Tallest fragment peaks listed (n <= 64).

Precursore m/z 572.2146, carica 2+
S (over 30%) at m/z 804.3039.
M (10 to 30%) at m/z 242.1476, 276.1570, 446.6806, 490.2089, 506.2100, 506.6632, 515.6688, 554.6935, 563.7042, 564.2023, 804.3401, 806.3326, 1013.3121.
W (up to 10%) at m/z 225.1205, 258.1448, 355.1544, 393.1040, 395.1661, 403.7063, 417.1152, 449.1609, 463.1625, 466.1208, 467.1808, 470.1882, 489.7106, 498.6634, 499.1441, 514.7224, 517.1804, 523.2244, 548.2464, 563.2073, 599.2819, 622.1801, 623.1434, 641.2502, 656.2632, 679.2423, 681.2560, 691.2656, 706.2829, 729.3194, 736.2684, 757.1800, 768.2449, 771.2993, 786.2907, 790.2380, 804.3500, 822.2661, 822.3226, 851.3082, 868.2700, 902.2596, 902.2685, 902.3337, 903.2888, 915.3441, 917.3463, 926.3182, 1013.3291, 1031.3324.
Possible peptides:
1. LQNS[Phospho]DDDEK, 99%
Elemental formula: C41H67N12O24P; Precursor error: +1.5 ppm; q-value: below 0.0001; Protein's organism: Homo sapiens; Residues the ladder does not order: N3-D5, E8-K9
Assignments:
225.12: b2-NH3
242.15: b2
258.14: y2-H2O
276.16: y2
506.21: y4
506.66: y8-H2O++
515.67: y8++
523.22: p-H3PO4++
563.21: p-H2O++
563.70: p-NH3++
804.30: y7-H3PO4
868.27: b7
902.27: y7
1013.31: y8-NH3

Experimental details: Derived from Homo sapiens. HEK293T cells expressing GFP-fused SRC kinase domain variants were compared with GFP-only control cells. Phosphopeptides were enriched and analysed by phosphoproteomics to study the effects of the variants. The proteins were cleaved with trypsin.